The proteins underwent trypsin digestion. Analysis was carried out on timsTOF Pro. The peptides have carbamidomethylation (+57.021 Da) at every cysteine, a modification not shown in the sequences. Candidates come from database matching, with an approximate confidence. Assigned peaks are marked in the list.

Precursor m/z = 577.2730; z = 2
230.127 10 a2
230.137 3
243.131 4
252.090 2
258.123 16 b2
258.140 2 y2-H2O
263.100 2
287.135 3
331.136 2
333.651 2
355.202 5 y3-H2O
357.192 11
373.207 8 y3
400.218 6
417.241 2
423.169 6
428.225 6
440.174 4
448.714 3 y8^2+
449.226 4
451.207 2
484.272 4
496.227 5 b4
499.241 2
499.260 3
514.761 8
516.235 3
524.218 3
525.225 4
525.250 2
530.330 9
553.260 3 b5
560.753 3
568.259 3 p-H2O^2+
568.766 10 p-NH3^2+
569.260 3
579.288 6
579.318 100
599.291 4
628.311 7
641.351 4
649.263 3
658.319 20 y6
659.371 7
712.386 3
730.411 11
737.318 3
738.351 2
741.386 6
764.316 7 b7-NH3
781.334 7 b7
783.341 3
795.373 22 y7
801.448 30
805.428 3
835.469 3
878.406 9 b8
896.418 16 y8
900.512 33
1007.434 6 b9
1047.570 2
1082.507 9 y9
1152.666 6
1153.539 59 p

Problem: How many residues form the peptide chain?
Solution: Residues: 10.

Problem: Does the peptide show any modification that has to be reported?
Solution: None.

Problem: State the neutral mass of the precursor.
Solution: It is 1152.531 Da, since (m/z − 1.00728) × 2 gives that value.

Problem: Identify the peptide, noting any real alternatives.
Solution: AWTHGNNPEK (confidence 99%)

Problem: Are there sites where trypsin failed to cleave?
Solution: None.

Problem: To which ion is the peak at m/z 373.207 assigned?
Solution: You are looking at y3 at m/z 373.207, which corresponds to the last 3 residues (PEK), charge 1+.